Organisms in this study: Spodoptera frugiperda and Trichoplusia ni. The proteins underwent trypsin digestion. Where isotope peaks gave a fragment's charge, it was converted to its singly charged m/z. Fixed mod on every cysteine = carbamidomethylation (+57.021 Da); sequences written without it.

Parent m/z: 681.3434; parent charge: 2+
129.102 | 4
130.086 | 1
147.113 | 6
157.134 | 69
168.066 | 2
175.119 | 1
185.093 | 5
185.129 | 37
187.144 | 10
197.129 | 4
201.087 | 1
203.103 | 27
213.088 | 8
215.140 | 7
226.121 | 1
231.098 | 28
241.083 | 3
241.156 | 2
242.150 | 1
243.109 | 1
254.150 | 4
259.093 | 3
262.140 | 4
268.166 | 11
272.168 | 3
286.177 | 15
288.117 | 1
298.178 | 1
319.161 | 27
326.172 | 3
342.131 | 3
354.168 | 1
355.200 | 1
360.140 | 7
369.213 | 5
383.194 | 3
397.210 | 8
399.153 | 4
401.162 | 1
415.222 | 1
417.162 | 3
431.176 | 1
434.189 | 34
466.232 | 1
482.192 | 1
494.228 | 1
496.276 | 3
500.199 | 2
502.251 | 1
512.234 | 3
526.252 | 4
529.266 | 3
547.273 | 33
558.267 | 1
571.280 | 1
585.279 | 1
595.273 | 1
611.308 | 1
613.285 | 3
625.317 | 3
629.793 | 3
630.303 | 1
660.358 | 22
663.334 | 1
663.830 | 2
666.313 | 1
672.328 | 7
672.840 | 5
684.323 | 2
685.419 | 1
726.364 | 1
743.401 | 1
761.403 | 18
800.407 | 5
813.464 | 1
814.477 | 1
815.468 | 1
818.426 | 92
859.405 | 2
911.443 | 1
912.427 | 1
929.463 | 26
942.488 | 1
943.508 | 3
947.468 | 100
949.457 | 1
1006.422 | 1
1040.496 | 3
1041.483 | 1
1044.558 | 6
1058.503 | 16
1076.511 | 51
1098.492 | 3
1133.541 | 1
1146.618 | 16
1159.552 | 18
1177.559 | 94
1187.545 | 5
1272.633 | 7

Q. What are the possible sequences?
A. ALTEEGTLLDGN(deam)K
Certainty: 99%

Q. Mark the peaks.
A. 129.102 y1-H2O; 130.086 y1-NH3; 147.113 y1; 157.134 a2; 185.129 b2; 187.144 internal-LT-CO; 197.129 internal-LT-H2O; 203.103 internal-TE-CO; 213.088 internal-TE-H2O; 215.140 internal-LT; 231.098 internal-TE; 241.083 internal-EE-H2O; 259.093 internal-EE; 262.140 y2; 268.166 b3-H2O; 286.177 b3; 288.117 internal-EGT; 319.161 y3; 342.131 internal-TEE-H2O; 360.140 internal-TEE; 397.210 b4-H2O; 415.222 b4; 417.162 y4-NH3; 434.189 y4; 526.252 b5-H2O; 529.266 y5-H2O; 547.273 y5; 660.358 y6; 684.323 b7-H2O; 743.401 y7-H2O; 761.403 y7; 818.426 y8; 929.463 y9-H2O; 947.468 y9; 1058.503 y10-H2O; 1076.511 y10; 1159.552 y11-H2O; 1177.559 y11; 1272.633 y12-H2O

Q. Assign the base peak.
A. The m/z 947.468 peak is y9, meaning the last 9 residues (EGTLLDGNK), charge 1+.

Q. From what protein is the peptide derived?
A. Uncharacterized protein LOC113493678 isoform X1 (LOC113493678, A0A7E5VGM4, Trichoplusia ni), residues 155 to 167.